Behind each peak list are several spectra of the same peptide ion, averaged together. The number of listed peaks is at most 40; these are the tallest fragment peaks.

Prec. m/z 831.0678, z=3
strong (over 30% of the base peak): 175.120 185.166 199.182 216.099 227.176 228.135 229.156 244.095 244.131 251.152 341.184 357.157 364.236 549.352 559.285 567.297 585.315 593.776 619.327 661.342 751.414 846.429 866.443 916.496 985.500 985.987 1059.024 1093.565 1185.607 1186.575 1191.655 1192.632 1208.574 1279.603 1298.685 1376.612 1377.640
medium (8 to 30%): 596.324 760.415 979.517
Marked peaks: y7 at 866.44, y1 at 175.12, y6 at 751.41, y17^2 at 985.50, b3-H2O at 357.16, y11 at 1279.60, y17^2 13C at 985.99, y4 at 549.35, y9 at 1093.57, y18^2 at 1059.02, y10 at 1208.57, y8 at 979.52
Candidates: {"STWFANTKEFADNLDSDFKVR": "99%"}
Modified residues: none
Chemical formula: C112H163N29O36
Intensity explained: 29%
Bond coverage: 10 of 20
Source protein: Small ribosomal subunit protein uS3 (rpsC, P0A7V3)
Position in protein: 20-40
Order not fixed by the main ion series: S1-W3, A5-F10, S16-D17, F18-V20

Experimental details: The specimen is from Escherichia coli. The technique used to fragment the peptides was HCD.